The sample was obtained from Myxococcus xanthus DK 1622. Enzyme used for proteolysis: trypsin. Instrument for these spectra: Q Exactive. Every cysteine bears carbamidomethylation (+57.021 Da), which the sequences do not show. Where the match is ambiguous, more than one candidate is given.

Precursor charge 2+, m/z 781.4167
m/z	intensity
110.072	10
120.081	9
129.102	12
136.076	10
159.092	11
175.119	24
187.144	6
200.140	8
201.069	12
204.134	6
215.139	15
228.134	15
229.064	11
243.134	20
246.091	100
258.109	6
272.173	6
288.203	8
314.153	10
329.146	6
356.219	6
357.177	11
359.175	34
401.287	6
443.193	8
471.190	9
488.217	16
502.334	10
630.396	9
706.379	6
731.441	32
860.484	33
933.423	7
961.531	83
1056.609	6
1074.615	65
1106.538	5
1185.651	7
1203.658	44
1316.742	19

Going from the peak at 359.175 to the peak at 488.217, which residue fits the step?
The interval measures 129.042 and matches glutamate (E), residue mass 129.043.

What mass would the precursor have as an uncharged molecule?
Multiplying (m/z − 1.00728) by 2 gives a neutral mass of 1560.819 Da.

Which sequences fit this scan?
MNLELTETQTLIR
Assignment confidence: very strong
Other possibilities: none found

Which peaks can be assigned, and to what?
175.119 [y1] | 288.203 [y2] | 401.287 [y3] | 502.334 [y4] | 630.396 [y5] | 731.441 [y6] | 860.484 [y7] | 961.531 [y8] | 1074.615 [y9] | 1203.658 [y10] | 1316.742 [y11] | 246.091 [b2] | 359.175 [b3] | 488.217 [b4] | 1056.609 [y9-H2O] | 1185.651 [y10-H2O] | 229.064 [b2-NH3] | 471.190 [b4-NH3] | 187.144 [int LT-CO] | 200.140 [int NL-CO] | 215.139 [int LT] | 228.134 [int NL] | 243.134 [int LE] | 356.219 [int LEL] | 357.177 [int NLE]

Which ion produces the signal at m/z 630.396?
You are looking at y5 at m/z 630.396, which corresponds to the last 5 residues (QTLIR), charge 1+.

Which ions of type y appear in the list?
y1, y2, y3, y4, y5, y6, y7, y8, y9, y10 and y11.

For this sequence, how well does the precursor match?
Calculation gives m/z 781.4163, hence an error of +0.5 ppm.

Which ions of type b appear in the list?
b2, b3 and b4.